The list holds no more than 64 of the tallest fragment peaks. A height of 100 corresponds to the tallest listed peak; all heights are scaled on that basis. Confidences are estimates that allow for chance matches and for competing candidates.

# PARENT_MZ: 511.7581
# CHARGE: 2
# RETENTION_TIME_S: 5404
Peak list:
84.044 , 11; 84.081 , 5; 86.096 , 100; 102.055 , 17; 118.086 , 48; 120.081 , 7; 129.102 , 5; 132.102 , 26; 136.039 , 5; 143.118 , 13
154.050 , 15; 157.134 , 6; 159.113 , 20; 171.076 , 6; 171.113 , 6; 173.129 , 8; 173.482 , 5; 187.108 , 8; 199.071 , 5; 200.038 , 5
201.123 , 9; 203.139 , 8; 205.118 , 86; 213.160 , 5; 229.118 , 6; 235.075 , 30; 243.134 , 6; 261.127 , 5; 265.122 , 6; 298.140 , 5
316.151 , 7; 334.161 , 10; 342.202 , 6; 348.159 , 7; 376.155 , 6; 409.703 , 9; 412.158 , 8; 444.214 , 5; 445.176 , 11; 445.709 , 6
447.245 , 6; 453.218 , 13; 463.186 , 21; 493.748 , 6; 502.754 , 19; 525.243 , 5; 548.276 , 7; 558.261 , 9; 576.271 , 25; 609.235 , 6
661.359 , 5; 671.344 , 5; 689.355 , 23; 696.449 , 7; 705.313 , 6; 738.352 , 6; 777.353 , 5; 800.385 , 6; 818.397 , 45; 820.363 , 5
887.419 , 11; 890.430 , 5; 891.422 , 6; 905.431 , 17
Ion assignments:
* 118.086 = y1
* 205.118 = y2
* 334.161 = y3
* 447.245 = y4
* 235.075 = b2
* 348.159 = b3
* 463.186 = b4
* 576.271 = b5
* 689.355 = b6
* 818.397 = b7
* 905.431 = b8
* 187.108 = y2-H2O
* 316.151 = y3-H2O
* 171.076 = b2-CH4SO
* 445.176 = b4-H2O
* 558.261 = b5-H2O
* 671.344 = b6-H2O
* 800.385 = b7-H2O
* 887.419 = b8-H2O
* 548.276 = a5
* 661.359 = a6
* 502.754 = p-H2O^2
* 201.123 = internal-ID-CO
* 229.118 = internal-ID
* 243.134 = internal-LE
* 261.127 = internal-M(+15.99)I
* 342.202 = internal-IDL
* 376.155 = internal-M(+15.99)ID
* 84.044 = E-H2O immonium
* 86.096 = L/I immonium
* 102.055 = E immonium
Best hit: SM(+15.99)IDLLESV
Confidence: firm
Next best: -
Mods: oxidation on M2; Chemical formula: C43H75N9O17S; Calculated monoisotopic mass: 1021.5002 Da; Matched intensity: 70%; Backbone bonds with an ion: 7 of 8; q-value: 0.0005; Organism: Homo sapiens; Measured neutral mass: 1021.502 Da

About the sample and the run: Biological source: Homo sapiens. Sample conditions: run type: fraction series; strain: SK-N-MC expressing HLA-A*02:01; material: cells; health: Ewing sarcoma; treatment: interferon gamma; dose: 100 IU/mL; time: 24 h; extract: HLA class I peptides (bb7.2 immunoprecipitation); fraction: 1. These are peptides measured without any protease digest. Setup: Orbitrap Fusion, HCD.